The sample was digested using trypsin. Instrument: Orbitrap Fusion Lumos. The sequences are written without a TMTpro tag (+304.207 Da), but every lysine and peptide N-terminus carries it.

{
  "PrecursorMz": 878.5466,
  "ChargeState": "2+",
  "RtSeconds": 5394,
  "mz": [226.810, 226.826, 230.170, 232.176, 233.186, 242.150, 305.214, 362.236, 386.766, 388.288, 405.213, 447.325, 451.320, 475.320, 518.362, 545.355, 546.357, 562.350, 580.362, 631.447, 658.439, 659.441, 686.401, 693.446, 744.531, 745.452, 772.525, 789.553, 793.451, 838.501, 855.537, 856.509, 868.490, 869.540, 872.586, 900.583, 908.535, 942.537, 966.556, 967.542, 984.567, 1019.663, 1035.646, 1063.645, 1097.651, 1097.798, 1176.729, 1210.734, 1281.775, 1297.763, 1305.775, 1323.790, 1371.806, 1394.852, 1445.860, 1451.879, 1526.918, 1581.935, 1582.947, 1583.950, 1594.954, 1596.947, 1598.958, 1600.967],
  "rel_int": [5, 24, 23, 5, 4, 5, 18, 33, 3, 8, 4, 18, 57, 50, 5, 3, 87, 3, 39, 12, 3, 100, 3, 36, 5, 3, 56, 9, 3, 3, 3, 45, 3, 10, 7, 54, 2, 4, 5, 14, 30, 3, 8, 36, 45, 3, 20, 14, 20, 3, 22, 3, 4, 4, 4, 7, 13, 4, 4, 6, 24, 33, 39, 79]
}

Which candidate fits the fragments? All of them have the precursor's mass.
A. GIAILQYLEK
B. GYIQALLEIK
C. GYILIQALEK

A

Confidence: 99%
Assigned peaks: 242.150 internal LQ; 305.214 cleaved tag; 362.236 b1; 405.213 internal LQY; 447.325 a2; 451.320 y1; 475.320 b2; 518.362 a3; 546.357 b3; 562.350 y2-18; 580.362 y2; 631.447 a4; 659.441 b4; 693.446 y3; 744.531 a5; 772.525 b5; 838.501 y4-18; 856.509 y4; 869.540 precursor-18^2+; 872.586 a6; 900.583 b6; 966.556 y5-18; 967.542 y5-17; 984.567 y5; 1035.646 a7; 1063.645 b7; 1097.651 y6; 1176.729 b8; 1210.734 y7; 1281.775 y8; 1305.775 b9; 1394.852 y9